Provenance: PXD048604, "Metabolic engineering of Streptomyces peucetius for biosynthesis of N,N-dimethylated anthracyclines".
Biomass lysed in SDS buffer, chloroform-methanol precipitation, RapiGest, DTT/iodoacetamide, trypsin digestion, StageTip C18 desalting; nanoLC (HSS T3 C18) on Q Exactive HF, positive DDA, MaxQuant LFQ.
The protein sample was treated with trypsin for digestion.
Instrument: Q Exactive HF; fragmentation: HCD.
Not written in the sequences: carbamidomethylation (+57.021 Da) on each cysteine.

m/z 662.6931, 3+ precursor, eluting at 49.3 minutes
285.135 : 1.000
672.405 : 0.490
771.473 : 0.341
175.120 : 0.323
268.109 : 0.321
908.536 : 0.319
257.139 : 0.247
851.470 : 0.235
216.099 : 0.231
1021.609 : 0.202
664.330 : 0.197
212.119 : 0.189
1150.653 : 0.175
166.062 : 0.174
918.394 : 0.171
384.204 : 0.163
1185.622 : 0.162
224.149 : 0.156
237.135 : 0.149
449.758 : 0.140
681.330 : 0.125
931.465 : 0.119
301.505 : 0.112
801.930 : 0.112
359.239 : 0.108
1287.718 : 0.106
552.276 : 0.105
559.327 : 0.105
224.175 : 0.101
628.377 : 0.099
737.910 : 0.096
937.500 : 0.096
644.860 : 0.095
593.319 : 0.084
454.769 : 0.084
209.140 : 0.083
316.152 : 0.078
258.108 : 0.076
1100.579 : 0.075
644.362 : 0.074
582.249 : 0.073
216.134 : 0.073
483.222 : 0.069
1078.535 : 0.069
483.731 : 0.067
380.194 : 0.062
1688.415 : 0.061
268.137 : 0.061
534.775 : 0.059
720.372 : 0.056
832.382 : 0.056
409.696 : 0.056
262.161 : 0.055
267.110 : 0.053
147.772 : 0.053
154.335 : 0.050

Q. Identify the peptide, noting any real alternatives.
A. FHVESVHELHVLAELAR, probability 99%

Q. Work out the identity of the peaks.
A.
| m/z | ion |
|---|---|
| 175.12 | y1 |
| 209.14 | int. HV-CO |
| 237.14 | int. HV |
| 257.14 | a2 |
| 267.11 | int. HE |
| 285.14 | b2 |
| 316.15 | int. VES |
| 359.24 | y3 |
| 380.19 | int. HEL |
| 384.20 | b3 |
| 409.70 | b7-H2O^2 |
| 454.77 | y8^2 |
| 483.22 | b8^2 |
| 559.33 | y5 |
| 644.36 | y11^2 |
| 644.86 | y11^2 13C |
| 672.41 | y6 |
| 681.33 | b6-H2O |
| 771.47 | y7 |
| 801.93 | y14^2 |
| 851.47 | y15^2 |
| 908.54 | y8 |
| 1021.61 | y9 |
| 1078.54 | b9 |
| 1150.65 | y10 |
| 1287.72 | y11 |